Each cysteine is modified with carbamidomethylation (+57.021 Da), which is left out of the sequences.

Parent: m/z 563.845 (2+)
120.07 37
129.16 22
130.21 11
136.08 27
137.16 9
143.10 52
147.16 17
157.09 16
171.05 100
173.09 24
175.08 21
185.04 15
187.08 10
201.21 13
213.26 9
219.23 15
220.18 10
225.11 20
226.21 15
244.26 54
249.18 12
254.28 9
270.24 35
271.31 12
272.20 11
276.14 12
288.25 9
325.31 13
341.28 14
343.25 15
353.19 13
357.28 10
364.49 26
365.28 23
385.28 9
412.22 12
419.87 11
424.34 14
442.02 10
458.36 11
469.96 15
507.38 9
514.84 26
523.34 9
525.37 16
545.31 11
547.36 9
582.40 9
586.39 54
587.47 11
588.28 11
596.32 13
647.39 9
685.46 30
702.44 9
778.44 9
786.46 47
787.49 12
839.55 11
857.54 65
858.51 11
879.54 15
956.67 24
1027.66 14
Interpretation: VAVATVGATLPK
Chance of being right: 0.99
Mods: none; Theoretical neutral mass: 1125.6758 Da; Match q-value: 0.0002; Source protein: Phenylalanine--tRNA ligase beta subunit (pheT, P57230); Stretches of unproven order: G7-A8
Fragment ions:
y(1)	147.16
y(2)	244.26
y(3)	357.28
y(4)	458.36
y(6)	586.39
y(7)	685.46
y(7)^2	343.25
y(8)	786.46
y(9)	857.54
y(10)	956.67
y(11)	1027.66
b(2)	171.05
b(3)	270.24
b(4)	341.28
y(1)-18	129.16
y(9)-18	839.55
b(5)-18	424.34
b(6)-18	523.34
a(2)	143.10
y(6) 13C	587.47
y(8) 13C	787.49
y(9) 13C	858.51

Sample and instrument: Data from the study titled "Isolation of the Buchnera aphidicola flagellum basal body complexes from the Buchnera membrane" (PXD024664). This sample is of Buchnera aphidicola str. APS (Acyrthosiphon pisum) origin. Sample details: strain: APS (symbiont of Acyrthosiphon pisum); material: Buchnera cells isolated from pea aphids; host: Acyrthosiphon pisum line LSR1, 4th instar. The proteins underwent trypsin digestion. MS used: Orbitrap Fusion. The fragment scans are low resolution (about ±0.5 m/z).